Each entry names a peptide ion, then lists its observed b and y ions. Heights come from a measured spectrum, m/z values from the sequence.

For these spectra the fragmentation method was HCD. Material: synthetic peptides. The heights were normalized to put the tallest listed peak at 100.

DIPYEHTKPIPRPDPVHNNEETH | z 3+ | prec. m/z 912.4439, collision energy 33
156.08	100	y1
229.12	6	b2
257.12	31	y2
326.17	9	b3
386.17	8	y3
629.25	8	y5
743.30	9	y6
830.43	30	b14++
876.43	29	y15++
940.47	17	y16++
991.00	11	y17++
1076.48	33	y9
1124.05	8	y19++

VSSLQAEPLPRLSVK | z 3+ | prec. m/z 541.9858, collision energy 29
147.11	13	y1
187.11	27	b2
246.18	3	y2
274.14	6	b3
333.21	1	y3
350.23	4	y6++
387.22	1	b4
446.30	2	y4
455.30	49	y8++
515.28	2	b5
519.82	12	y9++
555.34	54	y10++
619.37	75	y11++
675.91	32	y12++
699.45	22	y6
719.42	78	y13++
762.94	100	y14++
812.54	3	y7
909.59	90	y8
1038.63	19	y9
1109.67	21	y10
1237.73	2	y11

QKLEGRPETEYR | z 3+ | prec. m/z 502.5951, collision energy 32
175.12	8	y1
257.16	1	b2
338.18	21	y2
370.24	1	b3
397.69	3	y6++
467.22	2	y3
475.74	1	y7++
504.25	43	y8++
568.27	4	y4
568.77	48	y9++
625.31	100	y10++
666.33	1	b11++
689.36	7	y11++
697.32	1	y5
794.37	12	y6

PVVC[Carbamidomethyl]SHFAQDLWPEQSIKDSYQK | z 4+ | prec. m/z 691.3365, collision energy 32
147.11	43	y1
197.13	78	b2
263.14	6	y4++
275.17	7	y2
296.20	10	b3
340.66	29	b6++
409.21	4	y10+++
414.20	21	b7++
449.72	10	b8++
456.23	7	b4
513.74	12	b9++
525.27	23	y4
541.28	4	y13+++
543.26	6	b5
548.79	11	y9++
571.26	94	b10++
613.31	9	y10++
622.31	11	y15+++
627.80	11	b11++
640.29	22	y5
661.83	100	y11++
680.32	24	b6
720.84	11	b12++
754.87	35	y12++
768.39	29	y6
811.41	9	y13++
827.39	10	b7
856.07	24	y21+++
898.42	12	b8
968.50	27	y8
1096.56	8	y9
1141.51	12	b10
1244.58	8	b21++
1254.59	19	b11
1322.66	43	y11

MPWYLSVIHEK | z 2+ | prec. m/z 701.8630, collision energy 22
147.11	2	y1
229.10	10	b2
276.16	9	y2
413.21	12	y3
415.18	21	b3
526.30	9	y4
578.24	14	b4
587.82	60	y9++
625.37	8	y5
628.81	11	b10++
636.34	100	y10++
691.33	13	b5
712.40	35	y6
778.36	2	b6
825.48	34	y7
877.43	2	b7
988.55	34	y8
990.51	7	b8
1127.57	5	b9
1174.63	34	y9
1271.68	9	y10

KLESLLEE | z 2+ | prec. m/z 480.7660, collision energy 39
148.06	100	y1
242.19	9	b2
277.10	6	y2
371.23	14	b3
390.19	1	y3
458.26	8	b4
571.34	32	b5
684.43	11	b6
813.47	1	b7

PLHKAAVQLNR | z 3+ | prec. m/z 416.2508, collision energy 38
175.12	63	y1
211.14	12	b2
238.65	5	b4++
274.17	5	b5++
289.16	39	y2
309.69	7	b6++
348.20	19	b3
402.25	85	y3
450.27	18	y8++
476.30	7	b4
518.80	11	y9++
530.30	100	y4
547.34	11	b5
575.35	6	y10++
618.37	19	b6
629.37	30	y5
700.41	40	y6
771.45	99	y7
899.54	61	y8

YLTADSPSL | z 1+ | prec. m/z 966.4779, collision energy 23
219.13	3	y2
277.15	6	b2
316.19	54	y3
378.20	6	b3
403.22	39	y4
449.24	5	b4
518.25	13	y5
564.27	22	b5
589.28	15	y6
651.30	100	b6
690.33	42	y7
748.35	9	b7
803.41	2	y8
835.38	16	b8

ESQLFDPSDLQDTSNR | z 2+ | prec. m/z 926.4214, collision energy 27
175.12	1	y1
217.08	1	b2
289.16	2	y2
345.14	30	b3
376.19	8	y3
458.22	22	b4
477.24	11	y4
566.77	9	y10++
592.27	9	y5
605.29	9	b5
624.28	3	y11++
697.81	1	y12++
720.32	16	b6
720.33	16	y6
754.35	1	y13++
817.37	1	b7
818.38	3	y14++
833.41	9	y7
861.90	1	y15++
904.40	1	b8
948.44	4	y8
1019.43	1	b9
1035.47	5	y9
1132.52	100	b10
1132.52	100	y10
1247.55	51	y11
1260.57	1	b11
1375.60	1	b12
1394.62	32	y12
1476.65	1	b13
1507.70	8	y13
1635.76	1	y14

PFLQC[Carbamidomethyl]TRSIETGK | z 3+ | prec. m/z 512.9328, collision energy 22
147.11	5	y1
204.13	1	y2
245.13	20	b2
305.18	6	y3
358.21	5	b3
434.22	1	y4
446.25	3	y8++
452.23	2	b7++
526.26	5	y9++
590.29	26	y10++
616.81	11	b10++
634.34	2	y6
646.84	100	y11++
667.33	3	b11++
695.84	4	b12++
720.37	53	y12++

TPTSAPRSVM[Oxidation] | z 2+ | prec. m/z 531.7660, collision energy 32
166.05	87	y1
199.11	58	b2
300.16	14	b3
387.19	9	b4
449.24	13	b9++
481.24	64	y9++
605.31	100	y5
676.34	47	y6
763.38	86	y7
864.42	92	y8
897.48	14	b9
961.48	10	y9

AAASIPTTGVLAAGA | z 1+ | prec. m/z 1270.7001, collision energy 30
143.08	13	b2
214.12	18	b3
218.11	8	y3
301.15	24	b4
414.23	17	b5
659.37	9	y8
857.47	100	y10
869.47	15	b10

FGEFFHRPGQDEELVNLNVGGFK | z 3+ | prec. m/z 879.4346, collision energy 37
147.11	78	y1
205.10	75	b2
294.18	42	y2
334.14	93	b3
351.20	36	y3
408.22	100	y4
481.21	20	b4
507.29	44	y5
602.29	18	b10++
621.34	36	y6
659.80	19	b11++
734.42	23	y7
765.34	16	b6
788.84	47	b13++
845.39	20	b14++
848.46	56	y8
921.44	40	b7

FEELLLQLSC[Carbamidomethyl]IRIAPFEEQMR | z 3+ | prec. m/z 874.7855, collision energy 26
175.12	5	y1
277.12	26	b2
406.16	23	b3
519.24	22	b4
632.33	23	b5
638.83	3	y10++
695.37	5	y11++
745.41	16	b6
775.38	18	y12++
818.90	44	y13++
873.47	6	b7
936.42	21	y7
939.47	70	y15++
996.01	100	y16++
1052.56	58	y17++
1109.10	21	y18++
1173.62	31	y19++